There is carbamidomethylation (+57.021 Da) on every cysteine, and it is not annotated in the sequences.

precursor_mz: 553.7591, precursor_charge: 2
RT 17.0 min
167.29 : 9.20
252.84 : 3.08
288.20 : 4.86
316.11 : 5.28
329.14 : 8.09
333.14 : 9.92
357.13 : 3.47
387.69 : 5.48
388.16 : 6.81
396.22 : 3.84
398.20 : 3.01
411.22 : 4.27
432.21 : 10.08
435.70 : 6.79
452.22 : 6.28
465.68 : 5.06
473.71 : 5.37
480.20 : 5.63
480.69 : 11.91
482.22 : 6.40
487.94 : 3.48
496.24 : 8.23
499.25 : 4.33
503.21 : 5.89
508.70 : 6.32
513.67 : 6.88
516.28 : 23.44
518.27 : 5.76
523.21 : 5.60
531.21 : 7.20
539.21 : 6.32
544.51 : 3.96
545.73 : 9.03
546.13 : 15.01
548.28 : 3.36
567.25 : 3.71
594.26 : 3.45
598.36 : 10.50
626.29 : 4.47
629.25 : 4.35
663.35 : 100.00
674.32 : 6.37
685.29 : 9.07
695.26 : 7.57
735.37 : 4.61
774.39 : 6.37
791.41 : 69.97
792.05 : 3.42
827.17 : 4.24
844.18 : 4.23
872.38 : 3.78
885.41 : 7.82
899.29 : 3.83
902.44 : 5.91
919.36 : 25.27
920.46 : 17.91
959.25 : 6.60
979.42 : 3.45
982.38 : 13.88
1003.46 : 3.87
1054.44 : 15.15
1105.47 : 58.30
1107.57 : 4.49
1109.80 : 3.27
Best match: DAEQFNNLR (0.99)
Modifications: none | Chemical formula: C46H71N15O17 | Error: -10.5 ppm | Cleavages seen: 6 of 8 | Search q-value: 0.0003 | Order not fixed by the main ion series: L8-R9
Assignments: [(288.20, "y2"), (316.11, "b3"), (329.14, "int. AEQ"), (387.69, "y6-NH3++"), (452.22, "y7-NH3++"), (496.24, "y8++"), (499.25, "y4-NH3"), (516.28, "y4"), (663.35, "y5"), (774.39, "y6-NH3"), (791.41, "y6"), (902.44, "y7-H2O"), (920.46, "y7")]

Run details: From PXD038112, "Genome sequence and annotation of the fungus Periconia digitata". Species of origin: Periconia digitata. Sample conditions: strain: Y3 (CNCM I-4278); material: mycelium. enzyme=trypsin. Source instrument: timsTOF Pro.